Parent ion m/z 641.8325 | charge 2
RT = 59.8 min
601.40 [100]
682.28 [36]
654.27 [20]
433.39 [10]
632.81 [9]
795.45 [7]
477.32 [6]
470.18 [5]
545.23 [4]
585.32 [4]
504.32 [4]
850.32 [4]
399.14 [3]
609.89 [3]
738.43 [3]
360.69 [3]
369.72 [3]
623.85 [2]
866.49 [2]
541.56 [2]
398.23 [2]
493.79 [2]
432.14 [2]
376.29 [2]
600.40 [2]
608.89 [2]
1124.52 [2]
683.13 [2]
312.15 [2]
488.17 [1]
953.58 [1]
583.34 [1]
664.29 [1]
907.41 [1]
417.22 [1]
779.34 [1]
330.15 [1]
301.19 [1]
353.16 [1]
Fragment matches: b3-H2O = 312.15 | b3 = 330.15 | y5(2+) = 369.72 | y1 = 376.29 | y6(2+) = 398.23 | b4-H2O = 399.14 | y2 = 433.39 | b5-H2O = 470.18 | y8(2+) = 477.32 | b5 = 488.17 | y3 = 504.32 | b6 = 545.23 | y10(2+) = 585.32 | y4 = 601.40 | precursor-H2O(2+) = 632.81 | a7 = 654.27 | b7-H2O = 664.29 | b7 = 682.28 | b7 iso1 = 683.13 | y5 = 738.43 | b8 = 779.34 | y6 = 795.45 | b9 = 850.32 | y7 = 866.49 | b10 = 907.41
Likeliest peptide: (+42.01)-ASESAGHPAGK(+229.16) (99%)
PTMs: acetylation on the N-terminus and a TMT 6/10/11-plex tag on K11
Chemical formula: C51[13C]4H88N15[15N]O19
Calculated monoisotopic mass: 1281.6516 Da
Intensity explained: 90%
From protein: Interleukin-1 (Il1rn, A6JSY3)
Protein positions: 2-12
Observed mass: 1281.650 Da

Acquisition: Sample source (organism): Rattus norvegicus. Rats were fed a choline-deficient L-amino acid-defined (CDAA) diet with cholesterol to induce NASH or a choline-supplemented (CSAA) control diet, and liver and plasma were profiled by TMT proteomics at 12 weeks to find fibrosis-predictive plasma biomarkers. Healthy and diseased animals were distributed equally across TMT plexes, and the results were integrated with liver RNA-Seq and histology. The sample: strain: Han Wistar (RjHan:WI); time: 12 weeks on diet; diet: CDAA and CSAA animals mixed in one TMT plex. Proteins were cut into peptides with trypsin. Precursors were fragmented using CID; instrument: Orbitrap Fusion Lumos. Expect fragment mass errors of up to 0.5 m/z.